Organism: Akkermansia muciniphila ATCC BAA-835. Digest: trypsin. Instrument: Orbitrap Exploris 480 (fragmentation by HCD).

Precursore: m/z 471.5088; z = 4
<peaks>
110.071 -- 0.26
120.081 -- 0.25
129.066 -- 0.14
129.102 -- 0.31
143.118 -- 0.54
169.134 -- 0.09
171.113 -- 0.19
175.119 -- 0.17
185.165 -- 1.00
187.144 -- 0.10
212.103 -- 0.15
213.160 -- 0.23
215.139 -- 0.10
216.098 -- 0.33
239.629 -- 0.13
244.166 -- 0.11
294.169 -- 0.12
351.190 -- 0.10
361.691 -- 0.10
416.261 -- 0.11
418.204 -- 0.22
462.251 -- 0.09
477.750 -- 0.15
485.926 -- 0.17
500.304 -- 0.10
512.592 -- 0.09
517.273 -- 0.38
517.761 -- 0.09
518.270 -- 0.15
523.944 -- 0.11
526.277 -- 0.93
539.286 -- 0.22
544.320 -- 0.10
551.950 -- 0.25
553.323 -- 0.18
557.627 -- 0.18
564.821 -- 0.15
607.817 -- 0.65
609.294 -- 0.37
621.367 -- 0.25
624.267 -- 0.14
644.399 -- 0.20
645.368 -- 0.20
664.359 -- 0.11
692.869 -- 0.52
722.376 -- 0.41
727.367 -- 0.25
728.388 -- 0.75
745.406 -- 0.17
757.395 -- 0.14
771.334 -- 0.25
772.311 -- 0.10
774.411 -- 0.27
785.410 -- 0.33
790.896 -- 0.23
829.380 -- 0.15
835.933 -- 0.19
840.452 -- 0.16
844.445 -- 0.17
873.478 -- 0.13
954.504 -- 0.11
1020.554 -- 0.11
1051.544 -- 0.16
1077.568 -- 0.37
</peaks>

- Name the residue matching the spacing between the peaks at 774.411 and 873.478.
  It works out to 99.067, which fits valine (V) (residue mass 99.068).

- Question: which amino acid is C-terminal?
  It is arginine (R).

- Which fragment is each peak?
  175.119 = y1; 418.204 = y3; 517.273 = y4; 645.368 = y5; 774.411 = y6; 873.478 = y7; 1020.554 = y8; 1077.568 = y9; 539.286 = y9^2+; 607.817 = y10^2+; 664.359 = y11^2+; 692.869 = y12^2+; 462.251 = y12^3+; 728.388 = y13^2+; 485.926 = y13^3+; 785.410 = y14^2+; 523.944 = y14^3+; 835.933 = y15^2+; 557.627 = y15^3+; 213.160 = b2; 185.165 = a2; 129.066 = internal-AG; 143.118 = internal-GL-CO; 171.113 = internal-GL; 187.144 = internal-IT-CO; 215.139 = internal-IT; 216.098 = internal-TN; 110.071 = imm. H; 120.081 = imm. F

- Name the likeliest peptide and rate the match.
  VITNAGLHGFVEKVNER, 0.99

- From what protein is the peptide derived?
  Sec translocon accessory complex subunit YajC (Amuc_0275, B2UMR1), residues 70 to 86.

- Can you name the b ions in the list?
  b2.

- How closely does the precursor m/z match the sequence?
  Computed m/z 471.5088, giving 0.0 ppm error.

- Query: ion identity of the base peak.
  At m/z 185.165: a2, corresponding to the first 2 residues (VI), charge 1+, minus CO.